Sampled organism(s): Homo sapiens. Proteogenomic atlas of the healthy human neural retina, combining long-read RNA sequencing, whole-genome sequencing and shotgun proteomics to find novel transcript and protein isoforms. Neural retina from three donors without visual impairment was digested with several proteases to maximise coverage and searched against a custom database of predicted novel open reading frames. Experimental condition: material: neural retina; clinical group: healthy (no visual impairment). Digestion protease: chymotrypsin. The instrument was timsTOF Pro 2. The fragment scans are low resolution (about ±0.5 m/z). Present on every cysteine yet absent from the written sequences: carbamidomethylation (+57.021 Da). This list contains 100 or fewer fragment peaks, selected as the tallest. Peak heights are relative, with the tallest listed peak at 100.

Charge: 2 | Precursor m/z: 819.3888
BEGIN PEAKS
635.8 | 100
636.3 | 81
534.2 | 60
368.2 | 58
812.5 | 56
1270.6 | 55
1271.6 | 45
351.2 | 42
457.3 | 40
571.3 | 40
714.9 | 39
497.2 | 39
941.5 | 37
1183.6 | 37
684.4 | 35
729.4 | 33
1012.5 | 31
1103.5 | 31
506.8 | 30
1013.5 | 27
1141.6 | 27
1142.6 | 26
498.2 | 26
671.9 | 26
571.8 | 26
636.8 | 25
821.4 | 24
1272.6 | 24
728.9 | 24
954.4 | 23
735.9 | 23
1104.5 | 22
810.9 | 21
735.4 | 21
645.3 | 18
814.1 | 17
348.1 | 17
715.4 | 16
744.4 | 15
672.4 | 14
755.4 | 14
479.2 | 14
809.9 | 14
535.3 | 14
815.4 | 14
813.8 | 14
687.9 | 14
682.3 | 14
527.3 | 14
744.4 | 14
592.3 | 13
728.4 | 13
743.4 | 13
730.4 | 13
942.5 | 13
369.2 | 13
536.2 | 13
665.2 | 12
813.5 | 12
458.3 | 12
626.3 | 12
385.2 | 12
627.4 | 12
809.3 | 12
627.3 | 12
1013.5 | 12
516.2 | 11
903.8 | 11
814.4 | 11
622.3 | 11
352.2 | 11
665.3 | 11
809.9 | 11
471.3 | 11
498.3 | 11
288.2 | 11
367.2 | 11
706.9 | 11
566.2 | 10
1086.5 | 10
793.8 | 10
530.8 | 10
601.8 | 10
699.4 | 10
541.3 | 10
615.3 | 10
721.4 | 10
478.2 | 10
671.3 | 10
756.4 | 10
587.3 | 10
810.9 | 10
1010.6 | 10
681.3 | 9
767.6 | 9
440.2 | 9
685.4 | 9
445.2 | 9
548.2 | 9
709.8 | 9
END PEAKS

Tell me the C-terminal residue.
Tyrosine, i.e. Y.

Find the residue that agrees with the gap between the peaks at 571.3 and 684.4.
The residue mass of leucine or isoleucine (L/I) is 113.1, which matches the gap of 113.1.

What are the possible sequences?
SVAAKNLQEAEEWY (99%)

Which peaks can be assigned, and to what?
368.2: y2, 369.2: y2 iso1, 440.2: b5-NH3, 457.3: b5, 458.3: b5 iso1, 479.2: y3-H2O, 497.2: y3, 506.8: b10++, 571.3: b6, 626.3: y4, 635.8: b12++, 684.4: b7, 685.4: b7 iso1, 812.5: b8, 813.5: b8 iso1, 941.5: b9, 942.5: b9 iso1, 954.4: y7, 1012.5: b10, 1013.5: b10 iso1, 1141.6: b11, 1270.6: b12, 1271.6: b12 iso1

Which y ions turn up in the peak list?
y2, y3, y4 and y7.

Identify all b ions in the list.
b5, b6, b7, b8, b9, b10, b11 and b12.

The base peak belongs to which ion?
m/z 635.8 represents b12++, namely the first 12 residues (SVAAKNLQEAEE), charge 2+.

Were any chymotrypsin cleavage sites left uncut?
2 left uncut: after L7 and W13.